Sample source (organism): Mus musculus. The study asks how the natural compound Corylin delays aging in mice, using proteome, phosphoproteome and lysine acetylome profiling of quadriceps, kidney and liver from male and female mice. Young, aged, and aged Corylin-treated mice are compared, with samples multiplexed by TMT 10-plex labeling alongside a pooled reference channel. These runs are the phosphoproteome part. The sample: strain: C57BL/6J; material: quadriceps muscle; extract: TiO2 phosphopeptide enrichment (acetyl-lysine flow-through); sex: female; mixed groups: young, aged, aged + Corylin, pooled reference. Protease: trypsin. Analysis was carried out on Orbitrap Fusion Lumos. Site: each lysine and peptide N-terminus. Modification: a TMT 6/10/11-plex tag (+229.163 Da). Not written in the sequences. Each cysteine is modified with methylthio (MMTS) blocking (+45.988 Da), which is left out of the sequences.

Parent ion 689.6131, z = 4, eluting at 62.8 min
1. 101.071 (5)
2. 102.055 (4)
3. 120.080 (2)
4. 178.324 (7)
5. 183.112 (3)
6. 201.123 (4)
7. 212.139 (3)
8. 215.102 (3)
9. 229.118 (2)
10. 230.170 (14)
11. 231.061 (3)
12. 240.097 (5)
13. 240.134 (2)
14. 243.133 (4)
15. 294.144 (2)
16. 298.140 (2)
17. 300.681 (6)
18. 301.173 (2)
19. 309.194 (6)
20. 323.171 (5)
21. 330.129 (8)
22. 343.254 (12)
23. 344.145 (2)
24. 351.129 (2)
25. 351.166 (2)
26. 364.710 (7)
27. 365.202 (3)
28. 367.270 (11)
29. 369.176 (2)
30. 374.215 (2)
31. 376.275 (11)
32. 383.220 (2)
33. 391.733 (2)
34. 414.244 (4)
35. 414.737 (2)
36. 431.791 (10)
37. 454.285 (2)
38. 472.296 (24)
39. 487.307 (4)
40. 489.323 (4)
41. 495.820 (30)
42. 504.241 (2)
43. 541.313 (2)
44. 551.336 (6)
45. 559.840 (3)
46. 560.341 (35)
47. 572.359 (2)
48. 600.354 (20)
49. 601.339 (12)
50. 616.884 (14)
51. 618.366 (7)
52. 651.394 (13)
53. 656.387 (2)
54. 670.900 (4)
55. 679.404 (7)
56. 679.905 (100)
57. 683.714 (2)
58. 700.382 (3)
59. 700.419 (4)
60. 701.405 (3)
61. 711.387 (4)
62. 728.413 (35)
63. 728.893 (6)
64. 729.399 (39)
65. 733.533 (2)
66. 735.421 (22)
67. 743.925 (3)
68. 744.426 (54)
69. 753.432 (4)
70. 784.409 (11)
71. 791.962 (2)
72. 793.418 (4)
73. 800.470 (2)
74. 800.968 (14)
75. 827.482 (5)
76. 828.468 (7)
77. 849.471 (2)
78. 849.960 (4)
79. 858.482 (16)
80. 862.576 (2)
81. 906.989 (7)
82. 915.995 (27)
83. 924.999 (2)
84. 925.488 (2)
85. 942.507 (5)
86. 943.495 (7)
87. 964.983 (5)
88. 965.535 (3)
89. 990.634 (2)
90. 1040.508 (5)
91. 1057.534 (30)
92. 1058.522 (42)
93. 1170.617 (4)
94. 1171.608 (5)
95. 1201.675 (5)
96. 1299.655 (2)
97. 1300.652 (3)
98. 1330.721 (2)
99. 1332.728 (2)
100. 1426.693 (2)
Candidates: {"LEQQVDDLEGS[Phospho]LEQEKK": 0.99}
Modifications: phosphorylation on S11 | Calculated monoisotopic mass: 2754.4297 Da | Error: -2.3 ppm | Share of listed intensity explained: 68% | Bond coverage: 16 of 16 | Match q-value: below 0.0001 | Observed mass: 2754.423 Da
What each peak is:
mz,ion
376.275,y1
733.533,y2
367.270,y2^2+
862.576,y3
431.791,y3^2+
990.634,y4
495.820,y4^2+
560.341,y5^2+
616.884,y6^2+
700.382,y7^2+
728.893,y8^2+
793.418,y9^2+
849.960,y10^2+
964.983,y12^2+
343.254,b1
472.296,b2
600.354,b3
728.413,b4
827.482,b5
942.507,b6
1057.534,b7
1170.617,b8
1299.655,b9
487.307,y4-NH3^2+
551.336,y5-H2O^2+
651.394,y7-H3PO4^2+
679.905,y8-H3PO4^2+
744.426,y9-H3PO4^2+
784.409,y9-H2O^2+
800.968,y10-H3PO4^2+
858.482,y11-H3PO4^2+
915.995,y12-H3PO4^2+
965.535,y13-H3PO4^2+
454.285,b2-H2O
711.387,b4-NH3
925.488,b6-NH3
1040.508,b7-NH3
572.359,a3
700.419,a4
201.123,int(DL-CO)
215.102,int(VD)
229.118,int(DL)
231.061,int(DD)
243.133,int(LE)
330.129,int(VDD)
344.145,int(DDL)
101.071,immonium Q
102.055,immonium E
230.170,cleaved tag
1300.652,b9 isotope